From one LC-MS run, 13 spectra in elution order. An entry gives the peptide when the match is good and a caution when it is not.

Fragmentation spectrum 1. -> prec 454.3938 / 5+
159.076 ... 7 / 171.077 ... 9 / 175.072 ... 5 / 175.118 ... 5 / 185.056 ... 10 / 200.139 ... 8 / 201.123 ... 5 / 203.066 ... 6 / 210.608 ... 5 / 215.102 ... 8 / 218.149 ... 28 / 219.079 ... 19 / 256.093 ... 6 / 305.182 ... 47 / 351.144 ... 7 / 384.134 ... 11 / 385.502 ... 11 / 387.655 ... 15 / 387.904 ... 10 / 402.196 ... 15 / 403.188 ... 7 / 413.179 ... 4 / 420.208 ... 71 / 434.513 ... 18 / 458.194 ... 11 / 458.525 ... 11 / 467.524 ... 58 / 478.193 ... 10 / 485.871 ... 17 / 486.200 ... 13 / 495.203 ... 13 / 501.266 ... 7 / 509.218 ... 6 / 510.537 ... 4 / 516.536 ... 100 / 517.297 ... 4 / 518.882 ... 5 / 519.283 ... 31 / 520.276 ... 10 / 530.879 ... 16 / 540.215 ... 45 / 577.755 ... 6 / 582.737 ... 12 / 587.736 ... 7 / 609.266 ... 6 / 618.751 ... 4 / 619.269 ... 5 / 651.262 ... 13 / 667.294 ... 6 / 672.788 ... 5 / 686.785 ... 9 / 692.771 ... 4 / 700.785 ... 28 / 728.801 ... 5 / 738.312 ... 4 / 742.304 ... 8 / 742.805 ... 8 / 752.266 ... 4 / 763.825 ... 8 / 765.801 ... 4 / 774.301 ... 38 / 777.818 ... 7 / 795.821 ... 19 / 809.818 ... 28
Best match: DMHAC(+57.02)HEHRPEM(+15.99)AMVDSAK
Chance of being right: 98%
Calculated monoisotopic mass: 2266.9340 Da | Bond coverage: 10 of 18 | Source protein: Isocitrate dehydrogenase [NADP] (icdA, Q1LGX5) | Residues: 320-338 | Precursor neutral mass: 2266.933 Da | Order not fixed by the main ion series: D1-H3, A4-H6, E7-R9, P10-E11, A18-K19
Fragment ions:
516.536,b12^3
420.208,y4
467.524,b11^3
305.182,y3
540.215,b13^3
774.301,b12^2
519.283,y5
218.149,y2
809.818,b13^2
700.785,b11^2
219.079,a2
402.196,y4-18
384.134,b3
185.056,internal DS-18
200.139,y2-18
215.102,internal VD
587.736,b9^2
159.076,internal SA
501.266,y5-18
203.066,internal DS
210.608,y4^2
175.072,internal DS-28
201.123,y2-17
752.266,b6

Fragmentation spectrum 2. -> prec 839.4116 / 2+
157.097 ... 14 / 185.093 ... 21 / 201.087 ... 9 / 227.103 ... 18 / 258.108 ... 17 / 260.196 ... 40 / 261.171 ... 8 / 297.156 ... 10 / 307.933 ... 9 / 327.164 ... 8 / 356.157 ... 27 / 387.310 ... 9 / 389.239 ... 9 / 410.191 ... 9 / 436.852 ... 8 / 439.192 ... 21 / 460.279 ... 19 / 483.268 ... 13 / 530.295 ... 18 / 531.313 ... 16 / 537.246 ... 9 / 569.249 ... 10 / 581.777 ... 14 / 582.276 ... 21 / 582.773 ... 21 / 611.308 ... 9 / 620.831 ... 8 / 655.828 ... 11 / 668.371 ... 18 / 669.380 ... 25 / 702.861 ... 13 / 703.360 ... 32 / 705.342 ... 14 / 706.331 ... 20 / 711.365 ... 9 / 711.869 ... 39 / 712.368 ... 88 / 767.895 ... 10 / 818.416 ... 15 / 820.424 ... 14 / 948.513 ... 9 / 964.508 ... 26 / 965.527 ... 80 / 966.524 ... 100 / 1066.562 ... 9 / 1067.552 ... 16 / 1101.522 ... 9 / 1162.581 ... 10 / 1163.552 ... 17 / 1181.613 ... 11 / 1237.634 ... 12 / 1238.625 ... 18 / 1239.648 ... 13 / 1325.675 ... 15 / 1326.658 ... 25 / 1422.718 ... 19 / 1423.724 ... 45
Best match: no reliable match
Precursor neutral mass: 1676.809 Da

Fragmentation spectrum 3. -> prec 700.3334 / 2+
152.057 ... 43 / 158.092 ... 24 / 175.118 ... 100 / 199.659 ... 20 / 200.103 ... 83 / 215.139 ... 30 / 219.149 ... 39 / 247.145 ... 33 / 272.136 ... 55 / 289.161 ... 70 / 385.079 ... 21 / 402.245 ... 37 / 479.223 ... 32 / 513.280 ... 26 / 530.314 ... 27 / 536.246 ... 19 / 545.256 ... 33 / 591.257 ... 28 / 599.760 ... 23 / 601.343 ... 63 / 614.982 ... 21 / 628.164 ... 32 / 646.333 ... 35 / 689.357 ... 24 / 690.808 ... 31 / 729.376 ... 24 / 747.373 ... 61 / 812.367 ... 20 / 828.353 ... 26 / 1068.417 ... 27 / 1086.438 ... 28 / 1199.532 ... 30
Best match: no peptide assigned
Precursor neutral mass: 1398.652 Da

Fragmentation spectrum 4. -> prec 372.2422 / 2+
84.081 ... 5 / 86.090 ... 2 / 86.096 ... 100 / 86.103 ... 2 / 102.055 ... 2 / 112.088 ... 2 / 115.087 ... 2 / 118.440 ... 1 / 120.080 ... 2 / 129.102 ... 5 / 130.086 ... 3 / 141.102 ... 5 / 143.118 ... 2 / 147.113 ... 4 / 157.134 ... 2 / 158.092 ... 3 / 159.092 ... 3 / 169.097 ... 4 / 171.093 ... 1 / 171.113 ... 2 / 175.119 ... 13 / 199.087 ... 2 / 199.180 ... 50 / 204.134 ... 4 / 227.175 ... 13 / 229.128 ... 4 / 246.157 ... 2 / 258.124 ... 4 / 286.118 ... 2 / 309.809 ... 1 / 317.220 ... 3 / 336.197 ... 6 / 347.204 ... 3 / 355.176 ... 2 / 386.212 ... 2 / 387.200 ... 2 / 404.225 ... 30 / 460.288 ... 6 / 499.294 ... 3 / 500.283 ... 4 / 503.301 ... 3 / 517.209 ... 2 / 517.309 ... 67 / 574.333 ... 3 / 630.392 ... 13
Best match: LLLGTAR
Chance of being right: 98%
Calculated monoisotopic mass: 742.4701 Da | Bond coverage: 6 of 6 | Source protein: Thiazole synthase (thiG, Q1LS25) | Residues: 24-30 | Precursor neutral mass: 742.470 Da | Order not fixed by the main ion series: none
Fragment ions:
86.096,imm(L/I)
517.309,y5
199.180,a2
404.225,y4
175.119,y1
630.392,y6
227.175,b2
500.283,y5-17
229.128,y2-17
158.092,y1-17
499.294,y5-18
347.204,y3
143.118,internal LG-28
386.212,y4-18
387.200,y4-17
171.113,internal LG
112.088,imm(R-17)
246.157,y2

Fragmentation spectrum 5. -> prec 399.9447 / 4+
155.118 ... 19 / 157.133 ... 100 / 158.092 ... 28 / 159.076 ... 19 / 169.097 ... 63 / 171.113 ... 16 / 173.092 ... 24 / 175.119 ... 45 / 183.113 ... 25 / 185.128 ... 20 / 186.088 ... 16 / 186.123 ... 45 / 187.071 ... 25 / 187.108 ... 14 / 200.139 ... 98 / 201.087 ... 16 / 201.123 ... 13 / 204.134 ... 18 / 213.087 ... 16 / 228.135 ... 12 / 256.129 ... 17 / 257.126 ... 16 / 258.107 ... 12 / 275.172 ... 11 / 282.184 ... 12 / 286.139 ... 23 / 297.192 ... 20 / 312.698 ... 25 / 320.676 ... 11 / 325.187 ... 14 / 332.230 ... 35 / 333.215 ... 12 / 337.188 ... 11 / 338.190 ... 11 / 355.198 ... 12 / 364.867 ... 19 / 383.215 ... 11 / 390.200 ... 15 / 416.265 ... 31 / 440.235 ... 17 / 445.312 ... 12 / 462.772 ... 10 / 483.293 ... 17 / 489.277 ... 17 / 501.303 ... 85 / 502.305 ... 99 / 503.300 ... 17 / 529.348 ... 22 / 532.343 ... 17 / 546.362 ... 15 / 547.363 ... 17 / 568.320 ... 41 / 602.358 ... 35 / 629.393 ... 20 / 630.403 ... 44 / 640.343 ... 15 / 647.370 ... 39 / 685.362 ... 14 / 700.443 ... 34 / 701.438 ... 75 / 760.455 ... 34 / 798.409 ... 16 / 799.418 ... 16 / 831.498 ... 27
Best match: MHILGAM(+15.99)QGAMGHAR
Chance of being right: 55%
Also possible: MHILGAMQGAM(+15.99)GHAR, 20%; M(+15.99)HILGAMQGAMGHAR, 15%
Source protein: Polyribonucleotide nucleotidyltransferase (pnp, Q1LPW7) | Residues: 533-547 | Precursor neutral mass: 1595.750 Da
Fragment ions, taking the likeliest candidate:
175.119,y1
158.092,y1-17
286.139,y5^2
440.235,y4
383.215,y3
Looks chimeric with: NIGISAHIDAGK, charge 3, m/z 399.22; its peaks: y2 204.134, b2 228.135, y3 275.172, y4 390.200, y6 640.343, y8 798.409

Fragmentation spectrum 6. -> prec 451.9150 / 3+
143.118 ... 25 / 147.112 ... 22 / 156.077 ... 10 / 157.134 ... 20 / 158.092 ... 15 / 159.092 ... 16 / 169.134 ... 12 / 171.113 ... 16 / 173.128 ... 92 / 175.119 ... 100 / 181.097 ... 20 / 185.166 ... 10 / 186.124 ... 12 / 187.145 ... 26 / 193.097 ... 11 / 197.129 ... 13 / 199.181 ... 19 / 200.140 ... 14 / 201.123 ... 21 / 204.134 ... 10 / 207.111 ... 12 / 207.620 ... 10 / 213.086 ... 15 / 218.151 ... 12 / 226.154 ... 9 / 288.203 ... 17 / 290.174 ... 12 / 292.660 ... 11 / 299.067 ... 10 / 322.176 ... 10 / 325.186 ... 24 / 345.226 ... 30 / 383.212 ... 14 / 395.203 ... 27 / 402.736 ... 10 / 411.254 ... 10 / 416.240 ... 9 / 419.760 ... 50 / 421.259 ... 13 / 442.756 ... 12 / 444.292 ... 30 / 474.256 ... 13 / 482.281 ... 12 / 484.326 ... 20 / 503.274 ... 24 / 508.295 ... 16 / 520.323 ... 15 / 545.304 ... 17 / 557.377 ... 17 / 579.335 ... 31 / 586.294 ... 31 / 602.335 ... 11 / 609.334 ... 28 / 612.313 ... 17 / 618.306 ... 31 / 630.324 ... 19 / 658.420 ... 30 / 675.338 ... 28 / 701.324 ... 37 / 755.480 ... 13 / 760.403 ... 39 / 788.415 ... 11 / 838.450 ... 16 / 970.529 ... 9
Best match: LGTLMGTTPVAHR
Chance of being right: 80%
Precursor neutral mass: 1352.723 Da
Fragment ions:
175.119,y1
579.335,y5
143.118,a2
612.313,y12-17^2
171.113,b2
838.450,y8
158.092,y1-17
383.212,y3
482.281,y4
290.174,y5^2

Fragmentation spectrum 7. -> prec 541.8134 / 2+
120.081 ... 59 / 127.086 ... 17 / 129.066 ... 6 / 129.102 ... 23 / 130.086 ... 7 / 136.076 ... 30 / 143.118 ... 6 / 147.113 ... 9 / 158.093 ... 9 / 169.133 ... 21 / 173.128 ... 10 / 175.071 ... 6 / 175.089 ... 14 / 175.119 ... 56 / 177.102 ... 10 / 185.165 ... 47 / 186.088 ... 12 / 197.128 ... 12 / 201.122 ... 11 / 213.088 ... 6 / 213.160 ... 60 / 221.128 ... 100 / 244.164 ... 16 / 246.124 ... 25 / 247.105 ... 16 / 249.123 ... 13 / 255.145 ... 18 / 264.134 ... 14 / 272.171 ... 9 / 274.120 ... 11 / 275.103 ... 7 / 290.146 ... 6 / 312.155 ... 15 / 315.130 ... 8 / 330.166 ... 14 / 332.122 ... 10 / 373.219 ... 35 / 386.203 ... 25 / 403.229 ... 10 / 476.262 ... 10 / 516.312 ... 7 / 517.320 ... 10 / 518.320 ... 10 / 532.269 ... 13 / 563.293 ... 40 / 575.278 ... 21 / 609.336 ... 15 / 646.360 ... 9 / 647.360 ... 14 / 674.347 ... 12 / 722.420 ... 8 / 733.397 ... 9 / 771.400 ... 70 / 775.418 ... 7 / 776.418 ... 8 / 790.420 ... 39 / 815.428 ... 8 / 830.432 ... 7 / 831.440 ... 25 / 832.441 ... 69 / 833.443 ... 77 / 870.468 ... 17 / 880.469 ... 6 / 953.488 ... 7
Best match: LVVPVSDPTR
Chance of being right: 95%
Calculated monoisotopic mass: 1081.6132 Da | Bond coverage: 6 of 9 | Source protein: 7-cyano-7-deazaguanine synthase (Rmet_1470, Q1LNC3) | Residues: 93-102 | Precursor neutral mass: 1081.612 Da | Order not fixed by the main ion series: L1-V2, S6-D7, P8-T9
Fragment ions:
771.400,y7
213.160,b2
175.119,y1
185.165,a2
373.219,y3
386.203,y7^2
575.278,y5
870.468,y8
674.347,y6
476.262,y9-18^2
158.093,y1-17

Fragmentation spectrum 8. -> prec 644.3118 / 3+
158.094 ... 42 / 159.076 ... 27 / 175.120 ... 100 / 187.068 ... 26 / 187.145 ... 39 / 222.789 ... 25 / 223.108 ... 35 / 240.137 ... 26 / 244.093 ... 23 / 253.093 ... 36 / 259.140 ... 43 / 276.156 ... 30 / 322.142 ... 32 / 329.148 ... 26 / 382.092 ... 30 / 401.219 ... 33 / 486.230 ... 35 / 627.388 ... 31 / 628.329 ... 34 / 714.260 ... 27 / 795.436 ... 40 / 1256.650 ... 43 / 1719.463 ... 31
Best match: unidentified
Precursor neutral mass: 1929.914 Da

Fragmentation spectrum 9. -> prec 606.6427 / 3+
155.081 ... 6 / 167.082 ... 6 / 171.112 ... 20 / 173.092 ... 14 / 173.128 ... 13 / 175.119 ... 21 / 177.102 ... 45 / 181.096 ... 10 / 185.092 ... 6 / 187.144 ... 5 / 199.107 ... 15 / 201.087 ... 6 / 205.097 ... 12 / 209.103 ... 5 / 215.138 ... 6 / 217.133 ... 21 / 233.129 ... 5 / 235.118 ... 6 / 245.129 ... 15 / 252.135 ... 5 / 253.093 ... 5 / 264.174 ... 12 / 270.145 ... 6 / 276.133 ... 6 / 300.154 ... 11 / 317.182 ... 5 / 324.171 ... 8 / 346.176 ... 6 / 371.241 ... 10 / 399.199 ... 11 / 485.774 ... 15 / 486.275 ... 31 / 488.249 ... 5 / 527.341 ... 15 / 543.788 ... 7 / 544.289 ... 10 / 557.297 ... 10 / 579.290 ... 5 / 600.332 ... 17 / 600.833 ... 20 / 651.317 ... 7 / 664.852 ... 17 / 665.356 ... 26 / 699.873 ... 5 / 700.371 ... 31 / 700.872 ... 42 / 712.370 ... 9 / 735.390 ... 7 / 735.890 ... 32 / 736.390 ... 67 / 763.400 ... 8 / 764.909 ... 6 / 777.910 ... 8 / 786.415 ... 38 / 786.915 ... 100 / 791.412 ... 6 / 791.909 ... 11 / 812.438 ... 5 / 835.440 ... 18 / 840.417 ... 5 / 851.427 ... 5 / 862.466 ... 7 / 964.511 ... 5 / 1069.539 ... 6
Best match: unassigned
Precursor neutral mass: 1816.906 Da

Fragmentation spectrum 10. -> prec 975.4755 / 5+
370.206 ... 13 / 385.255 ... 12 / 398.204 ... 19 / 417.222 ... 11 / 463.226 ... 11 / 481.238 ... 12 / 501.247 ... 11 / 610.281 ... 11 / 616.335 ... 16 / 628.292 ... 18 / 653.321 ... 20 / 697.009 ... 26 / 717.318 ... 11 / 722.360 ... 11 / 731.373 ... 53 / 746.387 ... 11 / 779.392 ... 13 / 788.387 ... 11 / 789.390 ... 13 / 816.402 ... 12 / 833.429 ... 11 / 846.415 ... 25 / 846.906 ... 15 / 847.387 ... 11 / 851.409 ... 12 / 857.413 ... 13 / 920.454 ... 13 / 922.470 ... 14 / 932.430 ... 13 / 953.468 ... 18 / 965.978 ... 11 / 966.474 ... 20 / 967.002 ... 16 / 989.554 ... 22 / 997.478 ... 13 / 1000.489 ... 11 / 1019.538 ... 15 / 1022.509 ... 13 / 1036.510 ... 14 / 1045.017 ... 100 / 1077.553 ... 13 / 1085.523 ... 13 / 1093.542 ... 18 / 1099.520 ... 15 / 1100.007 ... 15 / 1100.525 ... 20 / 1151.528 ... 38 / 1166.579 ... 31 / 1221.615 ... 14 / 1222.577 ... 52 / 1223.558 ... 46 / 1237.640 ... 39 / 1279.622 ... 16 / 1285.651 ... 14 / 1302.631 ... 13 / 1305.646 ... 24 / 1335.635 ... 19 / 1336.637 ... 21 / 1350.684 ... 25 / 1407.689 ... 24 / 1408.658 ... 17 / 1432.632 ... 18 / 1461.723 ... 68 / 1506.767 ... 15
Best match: no peptide assigned
Precursor neutral mass: 4872.341 Da

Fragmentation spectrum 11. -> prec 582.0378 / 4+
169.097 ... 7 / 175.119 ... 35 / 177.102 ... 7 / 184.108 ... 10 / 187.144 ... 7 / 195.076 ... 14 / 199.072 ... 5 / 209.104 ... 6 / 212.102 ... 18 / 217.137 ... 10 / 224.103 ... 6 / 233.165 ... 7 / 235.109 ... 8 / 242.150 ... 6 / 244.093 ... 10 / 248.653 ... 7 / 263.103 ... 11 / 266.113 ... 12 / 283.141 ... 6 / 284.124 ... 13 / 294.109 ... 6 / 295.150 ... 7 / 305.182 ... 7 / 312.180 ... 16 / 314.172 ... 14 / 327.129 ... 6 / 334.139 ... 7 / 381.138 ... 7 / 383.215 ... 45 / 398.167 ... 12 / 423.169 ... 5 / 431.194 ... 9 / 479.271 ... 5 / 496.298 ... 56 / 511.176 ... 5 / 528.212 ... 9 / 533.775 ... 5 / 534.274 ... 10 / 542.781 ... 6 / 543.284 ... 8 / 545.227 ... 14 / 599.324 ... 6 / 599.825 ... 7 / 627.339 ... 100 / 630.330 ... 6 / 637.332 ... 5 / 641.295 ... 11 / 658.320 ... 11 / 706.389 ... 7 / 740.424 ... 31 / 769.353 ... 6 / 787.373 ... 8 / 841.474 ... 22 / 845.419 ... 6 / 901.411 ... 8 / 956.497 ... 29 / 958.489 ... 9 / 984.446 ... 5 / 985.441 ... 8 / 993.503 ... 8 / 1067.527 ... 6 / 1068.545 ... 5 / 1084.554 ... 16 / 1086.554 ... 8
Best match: no peptide assigned
Precursor neutral mass: 2324.122 Da
Some peaks fit a peptide that may have been co-isolated: NPADFLQDTIMLAHR, charge 3, m/z 581.29; its peaks: y1 175.119, b2 212.102, b3 283.141, y2 312.180, y3 383.215, b4 398.167, y4 496.298, y5 627.339, b6 658.320, y6 740.424, y7 841.474, b8 901.411, y8 956.497, y9 1084.554

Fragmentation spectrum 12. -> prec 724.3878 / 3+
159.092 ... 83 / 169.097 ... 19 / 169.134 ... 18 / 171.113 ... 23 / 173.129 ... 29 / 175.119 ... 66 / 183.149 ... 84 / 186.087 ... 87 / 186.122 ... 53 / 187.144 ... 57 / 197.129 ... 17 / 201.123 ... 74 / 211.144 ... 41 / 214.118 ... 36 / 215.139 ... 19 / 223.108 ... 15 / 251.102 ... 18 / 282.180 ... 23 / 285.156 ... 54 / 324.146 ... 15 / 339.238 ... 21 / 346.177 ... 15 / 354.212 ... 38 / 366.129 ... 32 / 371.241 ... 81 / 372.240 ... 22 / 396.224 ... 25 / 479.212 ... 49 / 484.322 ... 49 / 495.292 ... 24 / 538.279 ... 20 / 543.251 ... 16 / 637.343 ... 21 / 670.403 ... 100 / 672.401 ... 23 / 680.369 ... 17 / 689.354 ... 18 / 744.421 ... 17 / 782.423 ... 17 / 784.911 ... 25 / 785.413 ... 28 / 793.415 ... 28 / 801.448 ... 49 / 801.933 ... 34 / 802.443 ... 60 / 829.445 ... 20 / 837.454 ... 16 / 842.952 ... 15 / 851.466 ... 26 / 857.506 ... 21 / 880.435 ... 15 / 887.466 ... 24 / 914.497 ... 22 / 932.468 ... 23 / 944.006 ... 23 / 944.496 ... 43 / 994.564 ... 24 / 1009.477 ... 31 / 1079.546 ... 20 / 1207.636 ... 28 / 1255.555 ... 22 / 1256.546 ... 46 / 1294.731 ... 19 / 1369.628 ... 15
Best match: no confident match
Precursor neutral mass: 2170.142 Da
Some peaks fit a peptide that may have been co-isolated: TLWHVQDEMDLMWIPVR, charge 3, m/z 723.69; its peaks: y1 175.119, b2 215.139, y3 371.241, y4 484.322, b4 538.279, b5 637.343, y5 670.403, y6 801.448, b7 880.435, b8 1009.477

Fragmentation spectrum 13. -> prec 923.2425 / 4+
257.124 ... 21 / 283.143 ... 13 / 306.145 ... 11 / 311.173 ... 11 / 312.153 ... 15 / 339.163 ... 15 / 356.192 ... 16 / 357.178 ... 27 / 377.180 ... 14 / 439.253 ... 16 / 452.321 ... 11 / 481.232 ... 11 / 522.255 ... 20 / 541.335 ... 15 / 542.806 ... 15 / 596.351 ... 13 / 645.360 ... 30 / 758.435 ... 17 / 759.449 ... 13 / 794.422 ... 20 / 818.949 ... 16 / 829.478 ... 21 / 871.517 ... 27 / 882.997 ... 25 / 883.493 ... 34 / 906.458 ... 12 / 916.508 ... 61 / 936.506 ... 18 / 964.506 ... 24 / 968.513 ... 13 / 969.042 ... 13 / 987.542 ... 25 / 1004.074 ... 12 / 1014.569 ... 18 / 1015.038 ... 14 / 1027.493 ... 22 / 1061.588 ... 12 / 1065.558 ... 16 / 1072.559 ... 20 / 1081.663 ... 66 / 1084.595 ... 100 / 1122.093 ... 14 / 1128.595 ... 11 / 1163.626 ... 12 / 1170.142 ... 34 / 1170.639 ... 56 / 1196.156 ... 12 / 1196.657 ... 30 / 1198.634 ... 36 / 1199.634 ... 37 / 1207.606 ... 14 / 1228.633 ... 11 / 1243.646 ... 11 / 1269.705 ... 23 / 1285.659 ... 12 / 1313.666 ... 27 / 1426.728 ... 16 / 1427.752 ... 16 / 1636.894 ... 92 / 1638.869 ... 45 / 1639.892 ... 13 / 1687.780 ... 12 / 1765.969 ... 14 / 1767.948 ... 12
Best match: EAAGGLLLSTSGFFPVDNAALQRPDLLPGWPNLPR
Chance of being right: 40%
Precursor neutral mass: 3688.941 Da
Fragment ions:
1170.639,y21^2+i
1198.634,b24-17^2
1170.142,y21^2
1014.569,y18^2
936.506,y8
596.351,y5
1243.646,y22^2
481.232,b6-18

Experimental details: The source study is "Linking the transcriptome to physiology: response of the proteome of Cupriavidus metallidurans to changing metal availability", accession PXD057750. Source species: Cupriavidus metallidurans CH34. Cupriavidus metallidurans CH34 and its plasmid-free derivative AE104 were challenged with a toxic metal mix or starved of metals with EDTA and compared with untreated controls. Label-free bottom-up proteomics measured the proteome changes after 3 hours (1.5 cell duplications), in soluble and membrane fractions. Sample details: medium: Tris-buffered mineral salt medium with sodium gluconate. Digestion: trypsin. MS instrument: Orbitrap Exploris 480 | fragmentation: HCD.